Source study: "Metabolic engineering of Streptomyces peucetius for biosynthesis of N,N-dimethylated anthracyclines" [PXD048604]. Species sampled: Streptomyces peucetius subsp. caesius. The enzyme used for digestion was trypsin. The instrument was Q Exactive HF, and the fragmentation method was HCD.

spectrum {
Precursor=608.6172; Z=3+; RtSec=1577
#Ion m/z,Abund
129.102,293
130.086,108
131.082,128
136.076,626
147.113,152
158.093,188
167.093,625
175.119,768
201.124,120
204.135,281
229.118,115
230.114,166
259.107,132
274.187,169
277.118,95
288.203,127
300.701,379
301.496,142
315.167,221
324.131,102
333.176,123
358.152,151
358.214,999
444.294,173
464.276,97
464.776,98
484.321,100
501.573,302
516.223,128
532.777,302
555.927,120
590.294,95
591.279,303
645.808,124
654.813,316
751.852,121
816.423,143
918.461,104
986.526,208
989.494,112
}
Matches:
1) SAYH[Carbamidomethyl]EDAYDDRGVIR 0.65
2) [Carbamidomethyl]-SAYHEDAYDDRGVIR 0.25
The peaks do not settle the modification site.
Peaks accounted for (best match): 131.082 a2, 136.076 Imm-Y, 158.093 y1-NH3, 175.119 y1, 288.203 y2, 300.701 y5²⁺, 324.131 H[Carbamidomethyl]E internal, 358.152 YH[Carbamidomethyl] internal, 358.214 y6²⁺, 444.294 y4, 501.573 y12³⁺, 516.223 b4, 532.777 y9²⁺, 555.927 y13³⁺, 590.294 y10²⁺, 645.808 y11-H2O²⁺, 654.813 y11²⁺, 751.852 y12²⁺